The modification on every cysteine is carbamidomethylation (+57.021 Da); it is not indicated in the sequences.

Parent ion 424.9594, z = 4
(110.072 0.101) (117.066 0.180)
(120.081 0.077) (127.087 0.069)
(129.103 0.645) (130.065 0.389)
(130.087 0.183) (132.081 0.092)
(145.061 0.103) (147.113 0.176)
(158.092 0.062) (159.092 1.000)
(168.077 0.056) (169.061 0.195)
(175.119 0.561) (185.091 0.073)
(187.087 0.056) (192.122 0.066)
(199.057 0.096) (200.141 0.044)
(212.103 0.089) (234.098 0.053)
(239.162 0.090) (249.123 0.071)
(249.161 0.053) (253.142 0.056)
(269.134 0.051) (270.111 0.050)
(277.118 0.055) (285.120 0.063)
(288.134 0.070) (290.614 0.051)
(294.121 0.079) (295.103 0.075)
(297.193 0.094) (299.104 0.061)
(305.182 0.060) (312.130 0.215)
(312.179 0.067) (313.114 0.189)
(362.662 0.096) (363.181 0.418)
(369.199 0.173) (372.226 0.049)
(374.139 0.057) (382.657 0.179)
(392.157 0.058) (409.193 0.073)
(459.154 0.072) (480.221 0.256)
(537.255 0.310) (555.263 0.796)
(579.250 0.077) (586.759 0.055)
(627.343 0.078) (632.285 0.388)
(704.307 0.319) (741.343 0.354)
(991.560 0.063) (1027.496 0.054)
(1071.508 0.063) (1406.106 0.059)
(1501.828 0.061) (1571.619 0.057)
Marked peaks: y1 (175.119); y2 (312.179); y3 (369.199); y5 (555.263); y6 (741.343); y4-17 (409.193); y5-18 (537.255); y5-18^2+ (269.134); y6-17^2+ (362.662); b2-18 (168.077); b2-17 (169.061); b4-18 (312.130); b4-17 (313.114); b6-18 (480.221); a2 (158.092); int. GS-28 (117.066); int. GS (145.061); int. SP (185.091); int. AK (200.141); int. TW (288.134); int. PAK (297.193); int. PAKQTT (627.343); Imm-H (110.072); Imm-W (159.092)
Candidate: QGGSPAKQTTWEGGHR [90%]
Precursor error: +0.4 ppm
Backbone bonds with an ion: 5 of 15
From protein: Arylsulfatase G (ARSG, Q96EG1)
Organism: Homo sapiens
Measured neutral mass: 1695.808 Da
Residues the ladder does not order: Q1-T10, E12-G13

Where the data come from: Sampled organism(s): Homo sapiens. enzyme=trypsin. Method used for fragmentation: HCD.